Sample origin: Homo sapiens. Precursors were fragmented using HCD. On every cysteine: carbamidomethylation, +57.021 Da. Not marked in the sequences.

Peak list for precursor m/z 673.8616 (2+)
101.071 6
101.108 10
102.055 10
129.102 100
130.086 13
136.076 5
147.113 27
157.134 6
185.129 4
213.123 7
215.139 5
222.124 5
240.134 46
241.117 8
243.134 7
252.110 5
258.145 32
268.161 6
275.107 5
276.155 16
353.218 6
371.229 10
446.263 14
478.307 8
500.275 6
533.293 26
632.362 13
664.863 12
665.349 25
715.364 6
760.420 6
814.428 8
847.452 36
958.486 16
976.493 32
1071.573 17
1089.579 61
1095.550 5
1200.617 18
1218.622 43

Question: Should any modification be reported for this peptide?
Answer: No, nothing to report.

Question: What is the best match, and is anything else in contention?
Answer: KELESQVSGLEK
Probability correct: 99%

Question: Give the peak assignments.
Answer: y1-H2O (129.102); y10 (1089.579); b2-H2O (240.134); y11 (1218.622); y8 (847.452); b2 (258.145); y9 (976.493); y1 (147.113); y5 (533.293); parent-NH3²⁺ (665.349); b11 (1200.617); b10 (1071.573); y2 (276.155); b9 (958.486); y4 (446.263); y1-NH3 (130.086); y6 (632.362); parent-H2O²⁺ (664.863); b3 (371.229); a1 (101.108); imm E (102.055); b2-NH3 (241.117); b7 (814.428); int(EL) (243.134); b4 (500.275); b6 (715.364); y7 (760.420); b3-H2O (353.218); imm Q (101.071); int(EL-CO) (215.139)

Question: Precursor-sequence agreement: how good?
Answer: Referenced to the computed m/z of 673.8617, the error is -0.2 ppm.

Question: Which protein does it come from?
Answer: Ribosome-binding protein 1 (RRBP1, Q9P2E9), residues 990 to 1001.

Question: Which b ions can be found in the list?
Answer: b2, b3, b4, b6, b7, b9, b10 and b11.

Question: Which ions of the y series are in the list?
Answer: y1, y2, y4, y5, y6, y7, y8, y9, y10 and y11.